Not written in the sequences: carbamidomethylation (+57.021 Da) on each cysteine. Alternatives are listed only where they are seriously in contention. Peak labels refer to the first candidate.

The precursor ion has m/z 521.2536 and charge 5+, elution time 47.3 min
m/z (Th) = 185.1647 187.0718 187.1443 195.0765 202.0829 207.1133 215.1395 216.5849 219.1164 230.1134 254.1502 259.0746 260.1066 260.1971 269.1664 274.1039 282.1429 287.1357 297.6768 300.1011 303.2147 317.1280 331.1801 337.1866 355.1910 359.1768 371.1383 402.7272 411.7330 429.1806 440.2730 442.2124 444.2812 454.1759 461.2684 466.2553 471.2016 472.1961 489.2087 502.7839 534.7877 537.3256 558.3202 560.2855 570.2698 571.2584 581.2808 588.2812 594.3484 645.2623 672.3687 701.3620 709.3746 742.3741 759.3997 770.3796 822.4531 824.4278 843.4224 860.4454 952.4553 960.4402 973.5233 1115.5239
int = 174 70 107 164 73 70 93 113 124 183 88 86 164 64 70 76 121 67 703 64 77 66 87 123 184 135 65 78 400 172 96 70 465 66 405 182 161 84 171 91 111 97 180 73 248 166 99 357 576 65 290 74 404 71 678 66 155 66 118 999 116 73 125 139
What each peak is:
y2	303.2147
y3	440.2730
y4	537.3256
y4++	269.1664
y5	594.3484
y5++	297.6768
y6	709.3746
y6++	355.1910
y7	822.4531
y7++	411.7330
y8++	461.2684
y9++	534.7877
b2	187.0718
y7-H2O++	402.7272
y9-CH4SO++	502.7839
b3-H2O	282.1429
b4-H2O	429.1806
b9-H2O	952.4553
b10-H2O	1115.5239
TGD internal	274.1039
Suggested sequence: EGLM[Oxidation]TTIHAYTGDQM[Oxidation]VLDGPHRK (90%)
Modifications: oxidation on M4 and oxidation on M15
Formula: C110H176N32O37S2
Theoretical neutral mass: 2601.2316 Da
Precursor mass error: +0.0 ppm
Matched intensity: 37%
Backbone bonds with an ion: 9 of 22
Source protein: Glyceraldehyde-3-phosphate dehydrogenase (gapC, Q8DVV3)
Location: 173-195
Observed mass: 2601.232 Da
Order taken from the database: E1-G2, L3-Q14, R22-K23
Likely interfering peptide: TQGMAVITSNNPSLK [z=3] - b2 230.1134, y2 260.1971, b3 287.1357, y4 444.2812, b6 588.2812, y6 672.3687, b7 701.3620, y7 759.3997, y8 860.4454

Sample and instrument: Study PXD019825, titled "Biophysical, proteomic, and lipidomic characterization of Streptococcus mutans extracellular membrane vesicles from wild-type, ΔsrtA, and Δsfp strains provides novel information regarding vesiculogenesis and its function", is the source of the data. Sample from Streptococcus mutans serotype C. The sample: material: cytoplasmic membrane; medium: Terleckyj defined medium; genotype: srtA deletion. Protease for the digest: trypsin. Source instrument: Q Exactive HF.